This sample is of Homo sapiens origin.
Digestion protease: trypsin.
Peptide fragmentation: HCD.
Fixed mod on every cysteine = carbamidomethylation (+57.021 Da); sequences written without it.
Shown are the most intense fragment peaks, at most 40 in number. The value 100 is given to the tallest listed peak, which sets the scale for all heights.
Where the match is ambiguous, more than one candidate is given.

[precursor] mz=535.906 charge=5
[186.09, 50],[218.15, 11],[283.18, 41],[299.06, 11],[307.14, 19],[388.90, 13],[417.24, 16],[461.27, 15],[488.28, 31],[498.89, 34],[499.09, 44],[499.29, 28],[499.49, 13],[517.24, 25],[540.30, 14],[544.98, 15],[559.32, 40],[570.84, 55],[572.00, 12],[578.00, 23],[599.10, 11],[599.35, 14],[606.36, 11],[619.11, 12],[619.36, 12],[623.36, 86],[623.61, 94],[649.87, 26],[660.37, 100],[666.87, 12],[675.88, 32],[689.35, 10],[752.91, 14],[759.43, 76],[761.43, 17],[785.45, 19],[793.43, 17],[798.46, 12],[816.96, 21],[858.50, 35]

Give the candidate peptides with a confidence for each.
ANPAAARAPSAKGTISAPGKVVTAAAQAK (confidence 99%)

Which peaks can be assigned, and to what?
218.15 is y2; 417.24 is y4; 488.28 is y5; 559.32 is y6; 660.37 is y7; 759.43 is y8; 858.50 is y9; 570.84 is y12^2; 606.36 is y13^2; 649.87 is y14^2; 785.45 is y17^2; 619.36 is y20^3; 798.46 is y26^3; 498.89 is y27^5; 186.09 is b2; 283.18 is int PGK; 499.09 is y27^5 iso1; 499.29 is y27^5 iso2; 499.49 is y27^5 iso3